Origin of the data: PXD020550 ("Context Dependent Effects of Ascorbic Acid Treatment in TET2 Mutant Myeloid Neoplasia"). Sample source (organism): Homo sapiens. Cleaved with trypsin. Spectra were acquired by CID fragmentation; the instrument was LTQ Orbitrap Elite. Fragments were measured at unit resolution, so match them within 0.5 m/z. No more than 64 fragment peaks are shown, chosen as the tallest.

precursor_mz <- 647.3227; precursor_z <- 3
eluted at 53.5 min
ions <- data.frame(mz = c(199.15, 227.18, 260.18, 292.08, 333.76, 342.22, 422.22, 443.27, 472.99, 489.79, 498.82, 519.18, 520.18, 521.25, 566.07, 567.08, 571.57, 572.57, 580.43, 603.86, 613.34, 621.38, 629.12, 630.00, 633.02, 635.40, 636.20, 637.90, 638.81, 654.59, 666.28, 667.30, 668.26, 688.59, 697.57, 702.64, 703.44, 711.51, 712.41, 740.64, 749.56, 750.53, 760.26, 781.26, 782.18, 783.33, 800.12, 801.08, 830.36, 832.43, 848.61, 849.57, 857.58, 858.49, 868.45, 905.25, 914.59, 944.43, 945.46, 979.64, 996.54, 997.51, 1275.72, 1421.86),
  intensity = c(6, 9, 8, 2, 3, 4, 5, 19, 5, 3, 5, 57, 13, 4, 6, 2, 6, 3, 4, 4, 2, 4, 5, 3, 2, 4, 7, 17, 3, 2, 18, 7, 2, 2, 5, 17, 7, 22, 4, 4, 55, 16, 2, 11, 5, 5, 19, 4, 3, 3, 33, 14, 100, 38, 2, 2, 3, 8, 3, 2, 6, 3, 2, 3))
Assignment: LLDTPVKTQYDFPSC[+57.0215]R (99%)
Mods: carbamidomethylation on C15; Chemical formula: C86H134N22O27S; Monoisotopic mass: 1938.9509 Da; Explained intensity: 72%; Bonds covered: 9 of 15; Protein: Methylcytosine dioxygenase TET2 (TET2, Q6N021); Location: 1119-1134; Neutral mass: 1938.946 Da; Specificity: one end was not made by the enzyme
Assignments: y3 = 422.22; y4 = 519.18; y4++ = 260.18; y5 = 666.28; y5++ = 333.76; y6 = 781.26; y7 = 944.43; y12++ = 749.56; y13++ = 800.12; y14++ = 857.58; b2 = 227.18; b3 = 342.22; b4 = 443.27; b8 = 868.45; b9 = 996.54; b9++ = 498.82; b10++ = 580.43; b11++ = 637.90; b12 = 1421.86; b12++ = 711.51; y14-H2O++ = 848.61; b6-H2O = 621.38; b9-H2O++ = 489.79; b12-H2O++ = 702.64; a2 = 199.15; y4 isotope = 520.18; y5 isotope = 667.30; y6 isotope = 782.18; y7 isotope = 945.46; b9 isotope = 997.51